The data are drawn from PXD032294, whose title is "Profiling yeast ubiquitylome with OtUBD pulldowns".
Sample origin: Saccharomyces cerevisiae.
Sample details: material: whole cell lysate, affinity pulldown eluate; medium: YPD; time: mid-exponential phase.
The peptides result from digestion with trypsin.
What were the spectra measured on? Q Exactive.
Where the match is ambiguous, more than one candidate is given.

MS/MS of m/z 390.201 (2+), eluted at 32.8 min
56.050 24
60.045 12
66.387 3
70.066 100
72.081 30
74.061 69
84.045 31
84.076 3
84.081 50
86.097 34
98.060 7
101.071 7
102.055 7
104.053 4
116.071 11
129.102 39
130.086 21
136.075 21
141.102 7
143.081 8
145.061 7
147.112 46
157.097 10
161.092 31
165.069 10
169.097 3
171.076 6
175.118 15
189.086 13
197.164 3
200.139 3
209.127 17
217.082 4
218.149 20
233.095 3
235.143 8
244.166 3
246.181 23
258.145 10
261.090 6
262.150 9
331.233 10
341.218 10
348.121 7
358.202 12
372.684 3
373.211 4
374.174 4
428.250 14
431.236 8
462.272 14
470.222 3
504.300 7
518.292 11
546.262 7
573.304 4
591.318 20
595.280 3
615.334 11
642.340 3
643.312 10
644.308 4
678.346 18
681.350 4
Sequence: TSEMLAK
Estimated probability: 99%
Elemental formula: C32H58N8O12S | Share of listed intensity explained: 50% | Backbone bonds with an ion: 6 of 6 | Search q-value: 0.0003 | Protein: Cell division control protein 53 (CDC53, Q12018) | Location: 435-441 | Taxon: Saccharomyces cerevisiae | Residues whose order the peaks leave open: none
What each peak is:
56.050 24 ?
60.045 12 S immonium
66.387 3 ?
70.066 100 ?
72.081 30 ?
74.061 69 a1
84.045 31 E-18 immonium
84.076 3 ?
84.081 50 K-17 immonium
86.097 34 L/I immonium
98.060 7 ?
101.071 7 ?
102.055 7 E immonium
104.053 4 M immonium
116.071 11 ?
129.102 39 y1-18
130.086 21 y1-17
136.075 21 ?
141.102 7 ?
143.081 8 ?
145.061 7 ?
147.112 46 y1
157.097 10 ?
161.092 31 a2
165.069 10 ?
169.097 3 ?
171.076 6 b2-18
175.118 15 ?
189.086 13 b2
197.164 3 ?
200.139 3 y2-18
209.127 17 ?
217.082 4 ?
218.149 20 y2
233.095 3 ?
235.143 8 ?
244.166 3 ?
246.181 23 ?
258.145 10 ?
261.090 6 ?
262.150 9 ?
331.233 10 y3
341.218 10 ?
348.121 7 internal-SEM
358.202 12 ?
372.684 3 ?
373.211 4 ?
374.174 4 internal-EML
428.250 14 ?
431.236 8 ?
462.272 14 y4
470.222 3 ?
504.300 7 ?
518.292 11 ?
546.262 7 ?
573.304 4 y5-18
591.318 20 y5
595.280 3 ?
615.334 11 ?
642.340 3 ?
643.312 10 ?
644.308 4 ?
678.346 18 y6
681.350 4 ?